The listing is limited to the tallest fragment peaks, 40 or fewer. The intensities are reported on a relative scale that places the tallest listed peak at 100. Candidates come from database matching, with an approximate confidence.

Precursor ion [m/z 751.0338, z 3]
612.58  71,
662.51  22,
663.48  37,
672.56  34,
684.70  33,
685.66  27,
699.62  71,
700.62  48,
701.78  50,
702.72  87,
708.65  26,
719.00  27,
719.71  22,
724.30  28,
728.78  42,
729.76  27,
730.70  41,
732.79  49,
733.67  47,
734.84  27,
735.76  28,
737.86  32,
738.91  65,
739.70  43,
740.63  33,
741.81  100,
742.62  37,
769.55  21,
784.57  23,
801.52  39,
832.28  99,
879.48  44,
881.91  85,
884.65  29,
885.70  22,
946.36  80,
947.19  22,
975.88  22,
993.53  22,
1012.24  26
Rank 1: AGTMEVFM[Oxidation]DNLLGQPDNVKR - 85%; alternatively other - 15%
Modifications: oxidation on M8
Monoisotopic mass: 2250.0773 Da
Explained intensity: 17%
Cleavages seen: 4 of 19
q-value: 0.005
Taxon: Selaginella moellendorffii
Measured neutral mass: 2250.080 Da
Stretches of unproven order: A1-G2, T3-M4, F7-R20
Assignments:
612.58  71 (?),
662.51  22 (?),
663.48  37 (?),
672.56  34 (?),
684.70  33 (?),
685.66  27 (?),
699.62  71 (?),
700.62  48 (?),
701.78  50 (?),
702.72  87 (?),
708.65  26 (y18^3),
719.00  27 (?),
719.71  22 (?),
724.30  28 (?),
728.78  42 (?),
729.76  27 (?),
730.70  41 (?),
732.79  49 (?),
733.67  47 (?),
734.84  27 (?),
735.76  28 (?),
737.86  32 (?),
738.91  65 (?),
739.70  43 (?),
740.63  33 (?),
741.81  100 (?),
742.62  37 (?),
769.55  21 (?),
784.57  23 (?),
801.52  39 (?),
832.28  99 (y14^2),
879.48  44 (?),
881.91  85 (y15^2),
884.65  29 (?),
885.70  22 (?),
946.36  80 (y16^2),
947.19  22 (?),
975.88  22 (?),
993.53  22 (?),
1012.24  26 (?)

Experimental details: Sampled organism(s): Selaginella moellendorffii. Recorded for this sample: run type: fraction series; material: green tissue; extract: native protein extract, size exclusion chromatography; fraction: SEC fraction 20. Protease used: trypsin. The measurements were made on Orbitrap Fusion Lumos. Fragment m/z values are accurate only to about 0.5.